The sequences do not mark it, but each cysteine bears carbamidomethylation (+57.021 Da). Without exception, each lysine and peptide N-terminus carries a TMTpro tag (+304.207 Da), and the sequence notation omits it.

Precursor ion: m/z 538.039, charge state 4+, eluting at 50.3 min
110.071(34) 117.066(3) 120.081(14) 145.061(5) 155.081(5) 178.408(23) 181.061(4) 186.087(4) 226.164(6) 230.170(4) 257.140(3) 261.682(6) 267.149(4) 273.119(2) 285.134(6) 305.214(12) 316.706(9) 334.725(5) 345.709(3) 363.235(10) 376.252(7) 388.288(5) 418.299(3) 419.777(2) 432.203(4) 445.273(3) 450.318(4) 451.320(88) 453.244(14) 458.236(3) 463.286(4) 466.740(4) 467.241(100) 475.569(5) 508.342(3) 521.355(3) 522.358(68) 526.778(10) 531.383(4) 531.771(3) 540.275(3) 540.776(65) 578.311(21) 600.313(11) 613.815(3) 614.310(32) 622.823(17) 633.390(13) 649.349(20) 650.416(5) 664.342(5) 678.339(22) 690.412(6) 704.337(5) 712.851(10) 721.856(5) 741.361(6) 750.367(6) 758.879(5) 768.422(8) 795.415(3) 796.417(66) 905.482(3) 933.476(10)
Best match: ASDAFHFFQSGQAK - high, 99%
Formula: C86[13C]14H147N21[15N]4O27
Matched intensity: 80%
Bond coverage: 13 of 13
Protein match: Clustered mitochondria protein homolog (CLUH, O75153)
Organism: Homo sapiens
Precursor neutral mass: 2148.127 Da
Peak annotations:
ion	m/z
y1	451.320
y1++	226.164
y2	522.358
y2++	261.682
y3	650.416
b1	376.252
b2	463.286
b3	578.311
b4	649.349
b5	796.417
b6	933.476
b6++	467.241
b7++	540.776
b8++	614.310
b9++	678.339
b10++	721.856
b11++	750.367
y3-NH3	633.390
y4-NH3	690.412
y4-NH3++	345.709
b2-H2O	445.273
b6-H2O++	458.236
b7-H2O++	531.771
b10-H2O++	712.851
b11-H2O++	741.361
a5	768.422
a6	905.482
SG-CO internal	117.066
SG internal	145.061
GQ internal	186.087
FH-CO internal	257.140
QSG internal	273.119
FH internal	285.134
FHF internal	432.203
immonium H	110.071
immonium F	120.081
whole tag	305.214

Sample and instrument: Sample: Homo sapiens. The digest was prepared with trypsin. Mass spectrometer Orbitrap Fusion Lumos, fragmentation HCD.